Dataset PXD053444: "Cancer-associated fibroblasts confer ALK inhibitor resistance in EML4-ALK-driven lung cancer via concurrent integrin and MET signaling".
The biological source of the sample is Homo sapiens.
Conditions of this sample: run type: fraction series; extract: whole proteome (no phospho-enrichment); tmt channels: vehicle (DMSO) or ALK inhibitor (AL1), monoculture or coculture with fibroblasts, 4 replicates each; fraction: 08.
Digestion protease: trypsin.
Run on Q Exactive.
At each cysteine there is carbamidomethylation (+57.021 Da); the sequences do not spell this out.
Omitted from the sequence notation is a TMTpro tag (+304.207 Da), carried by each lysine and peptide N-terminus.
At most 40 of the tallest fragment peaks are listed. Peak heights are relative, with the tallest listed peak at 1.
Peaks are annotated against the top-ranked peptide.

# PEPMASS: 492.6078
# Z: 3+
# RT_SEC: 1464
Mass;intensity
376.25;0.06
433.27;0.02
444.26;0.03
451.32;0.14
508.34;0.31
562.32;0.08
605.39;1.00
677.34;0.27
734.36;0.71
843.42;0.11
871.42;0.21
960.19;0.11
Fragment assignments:
376.25 → b1
433.27 → b2
451.32 → y1
508.34 → y2
562.32 → b3
605.39 → y3
677.34 → b4
734.36 → b5
843.42 → a6
871.42 → b6
Best match: AGEDGHPGK, almost certain
Molecular formula: C51[13C]14H104N14[15N]4O20; Precursor mass error: -0.7 ppm; Matched intensity: 95%; Order not shown by the fragments: none